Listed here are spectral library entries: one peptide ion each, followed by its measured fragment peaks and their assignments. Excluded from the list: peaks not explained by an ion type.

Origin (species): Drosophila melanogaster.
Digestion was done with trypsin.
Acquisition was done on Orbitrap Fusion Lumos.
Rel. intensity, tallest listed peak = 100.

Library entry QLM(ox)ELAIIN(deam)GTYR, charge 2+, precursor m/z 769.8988
136.074 3 imm(Y)
175.118 3 y1
214.153 13 a2
224.138 6 b2-H2O
227.173 4 int(II)
242.148 10 b2
277.084 11 int(M(ox)E)
325.188 3 b3-CH4SO
371.176 4 b3-H2O
372.157 29 b3-NH3
389.183 5 b3
390.168 9 int(LM(ox)E)
427.251 3 int(ELAI)
496.250 36 y4
500.213 7 b4-H2O
501.199 43 b4-NH3
518.227 5 b4
611.278 39 y5
613.302 6 b5-H2O
614.286 25 b5-NH3
684.341 3 b6-H2O
685.323 18 b6-NH3
702.347 9 b6
724.361 58 y6
798.404 3 b7-NH3
837.442 58 y7
908.480 100 y8
1021.562 27 y9
1150.606 34 y10
1233.642 19 y11-CH4SO
1297.642 34 y11
Match probability: 99%

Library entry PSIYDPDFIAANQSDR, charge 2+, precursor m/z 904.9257
157.097 3 a2
167.083 3 b2-H2O
175.117 2 y1
185.092 7 b2
280.165 8 b3-H2O
298.175 11 b3
433.240 4 a4
461.242 5 b4
576.268 27 b5
690.308 8 y6
761.354 14 y7
874.429 6 y8
1021.504 7 y9
1233.580 100 y11
1348.610 34 y12
1511.676 26 y13
Match probability: 99%